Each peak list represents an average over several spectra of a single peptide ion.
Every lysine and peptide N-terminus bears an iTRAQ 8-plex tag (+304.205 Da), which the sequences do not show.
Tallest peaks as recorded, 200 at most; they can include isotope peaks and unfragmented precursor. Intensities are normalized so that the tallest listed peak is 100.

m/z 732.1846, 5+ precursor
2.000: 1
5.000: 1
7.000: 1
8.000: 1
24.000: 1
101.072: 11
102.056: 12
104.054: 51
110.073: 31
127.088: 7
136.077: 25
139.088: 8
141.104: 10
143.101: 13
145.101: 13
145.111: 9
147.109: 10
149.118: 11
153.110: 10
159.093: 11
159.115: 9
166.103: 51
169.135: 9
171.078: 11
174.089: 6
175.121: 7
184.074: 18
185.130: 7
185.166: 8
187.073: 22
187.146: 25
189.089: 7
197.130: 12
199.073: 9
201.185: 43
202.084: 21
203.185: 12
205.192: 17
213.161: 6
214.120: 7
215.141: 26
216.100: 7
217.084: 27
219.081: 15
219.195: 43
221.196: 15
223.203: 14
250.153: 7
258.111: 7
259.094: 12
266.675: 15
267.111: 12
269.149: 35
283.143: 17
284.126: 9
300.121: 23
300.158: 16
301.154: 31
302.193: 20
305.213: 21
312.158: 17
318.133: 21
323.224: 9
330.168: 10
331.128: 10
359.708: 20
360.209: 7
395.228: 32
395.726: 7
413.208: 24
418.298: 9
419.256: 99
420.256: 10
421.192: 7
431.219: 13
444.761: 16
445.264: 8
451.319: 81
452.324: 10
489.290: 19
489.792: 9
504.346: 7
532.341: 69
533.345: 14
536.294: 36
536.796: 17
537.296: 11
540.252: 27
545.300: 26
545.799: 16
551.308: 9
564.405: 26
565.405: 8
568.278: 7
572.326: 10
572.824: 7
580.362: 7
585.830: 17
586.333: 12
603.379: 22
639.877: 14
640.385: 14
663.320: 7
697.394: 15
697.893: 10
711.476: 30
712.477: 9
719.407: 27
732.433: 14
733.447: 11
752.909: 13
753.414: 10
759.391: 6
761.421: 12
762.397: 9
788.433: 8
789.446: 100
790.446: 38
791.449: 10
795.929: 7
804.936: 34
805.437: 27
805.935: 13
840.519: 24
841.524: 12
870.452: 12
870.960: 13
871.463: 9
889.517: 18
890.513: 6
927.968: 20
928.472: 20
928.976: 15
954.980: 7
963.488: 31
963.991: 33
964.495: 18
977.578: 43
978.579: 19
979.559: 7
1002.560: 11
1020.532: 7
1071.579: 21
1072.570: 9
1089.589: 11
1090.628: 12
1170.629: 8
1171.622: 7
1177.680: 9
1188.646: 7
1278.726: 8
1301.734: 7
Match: NIADAVNSVLTDTIADMSQDTSIHEFIK
How sure: 0.99
Theoretical neutral mass: 3655.8865 Da | Explained intensity: 64% | Bond coverage: 21 of 27 | From protein: Uncharacterized lipoprotein YajG (yajG, P0ADA5) | Taxon: Escherichia coli
Fragment assignments:
* 101.072 = Q immonium
* 102.056 = E immonium
* 104.054 = M immonium
* 110.073 = H immonium
* 171.078 = internal TS-H2O
* 174.089 = internal NS-CO
* 184.074 = internal NS-H2O
* 185.130 = internal IA
* 185.166 = internal VL-CO
* 187.073 = internal AD
* 187.146 = internal LT-CO
* 189.089 = internal TS
* 197.130 = internal LT-H2O
* 199.073 = internal TD-H2O
* 202.084 = internal NS
* 213.161 = internal VL
* 214.120 = internal VN
* 215.141 = internal LT
* 216.100 = internal SQ
* 217.084 = internal TD
* 219.081 = internal MS
* 258.111 = internal ADA
* 267.111 = internal HE
* 283.143 = internal VNS-H2O
* 300.121 = internal TDT-H2O
* 300.158 = internal IAD
* 301.154 = internal VNS
* 305.213 = intact tag
* 312.158 = internal LTD-H2O
* 318.133 = internal TDT
* 330.168 = internal LTD
* 331.128 = internal SQD
* 419.256 = b1
* 420.256 = b1 iso1
* 431.219 = internal LTDT
* 451.319 = y1
* 452.324 = y1 iso1
* 489.290 = y5++
* 489.792 = y5++ iso1
* 504.346 = a2
* 532.341 = b2
* 533.345 = b2 iso1
* 564.405 = y2
* 565.405 = y2 iso1
* 603.379 = b3
* 639.877 = y8++
* 640.385 = y8++ iso1
* 697.394 = y9++
* 697.893 = y9++ iso1
* 711.476 = y3
* 712.477 = y3 iso1
* 752.909 = y10-NH3++
* 753.414 = y10-NH3++ iso1
* 761.421 = y10++
* 789.446 = b5
* 790.446 = b5 iso1
* 791.449 = b5 iso2
* 795.929 = y11-H2O++
* 804.936 = y11++
* 805.437 = y11++ iso1
* 805.935 = y11++ iso2
* 840.519 = y4
* 841.524 = y4 iso1
* 870.452 = y12++
* 870.960 = y12++ iso1
* 871.463 = y12++ iso2
* 927.968 = y13++
* 928.472 = y13++ iso1
* 928.976 = y13++ iso2
* 954.980 = y14-NH3++
* 963.488 = y14++
* 963.991 = y14++ iso1
* 964.495 = y14++ iso2
* 977.578 = y5
* 978.579 = y5 iso1
* 1002.560 = b7
* 1071.579 = b8-H2O
* 1072.570 = b8-NH3
* 1089.589 = b8
* 1170.629 = b9-H2O
* 1171.622 = b9-H2O iso1
* 1177.680 = y7
* 1188.646 = b9
* 1278.726 = y8
* 1301.734 = b10

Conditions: The biological source of the sample is Escherichia coli. Note that fragmentation was by HCD.